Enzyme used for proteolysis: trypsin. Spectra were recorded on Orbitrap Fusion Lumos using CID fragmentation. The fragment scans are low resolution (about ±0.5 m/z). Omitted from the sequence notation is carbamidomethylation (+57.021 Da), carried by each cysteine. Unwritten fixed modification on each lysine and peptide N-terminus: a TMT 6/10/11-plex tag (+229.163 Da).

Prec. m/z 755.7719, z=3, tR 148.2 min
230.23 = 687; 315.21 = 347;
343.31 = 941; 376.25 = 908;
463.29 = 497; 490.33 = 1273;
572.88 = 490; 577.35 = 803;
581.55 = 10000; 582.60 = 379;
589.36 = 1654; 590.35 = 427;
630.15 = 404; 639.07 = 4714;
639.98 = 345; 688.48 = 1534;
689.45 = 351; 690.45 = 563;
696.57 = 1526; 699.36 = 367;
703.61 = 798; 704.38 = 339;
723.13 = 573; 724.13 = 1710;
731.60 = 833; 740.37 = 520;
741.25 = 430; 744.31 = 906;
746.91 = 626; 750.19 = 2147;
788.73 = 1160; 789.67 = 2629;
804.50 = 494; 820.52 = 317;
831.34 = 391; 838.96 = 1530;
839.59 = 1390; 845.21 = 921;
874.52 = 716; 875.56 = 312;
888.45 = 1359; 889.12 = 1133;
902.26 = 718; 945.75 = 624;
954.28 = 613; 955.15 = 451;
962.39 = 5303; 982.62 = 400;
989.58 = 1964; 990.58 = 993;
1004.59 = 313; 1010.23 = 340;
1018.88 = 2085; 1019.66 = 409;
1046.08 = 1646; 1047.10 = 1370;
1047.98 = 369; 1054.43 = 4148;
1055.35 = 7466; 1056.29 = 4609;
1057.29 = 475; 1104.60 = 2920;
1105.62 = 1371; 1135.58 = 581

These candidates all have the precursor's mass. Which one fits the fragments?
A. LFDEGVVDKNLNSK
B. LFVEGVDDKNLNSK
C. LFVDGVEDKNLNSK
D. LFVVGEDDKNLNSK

LFVVGEDDKNLNSK, choice D.

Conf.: near certain, 99%
Fragment matches:
581.55 y6^2+
962.39 y13^2+
639.07 y7^2+
1104.60 b8
789.67 y10^2+
750.19 parent-H2O^3+
989.58 b7
589.36 b3
688.48 b4
838.96 y11^2+
696.57 y8^2+
1105.62 b8 iso1
888.45 y12^2+
490.33 b2
788.73 b10^2+
990.58 b7 iso1
343.31 b1
845.21 b11^2+
376.25 y1
731.60 b9^2+
577.35 y3
902.26 b12^2+
874.52 b6
945.75 b13^2+
690.45 y4
463.29 y2
804.50 y5
590.35 b3 iso1
689.45 b4 iso1
315.21 a1
875.56 b6 iso1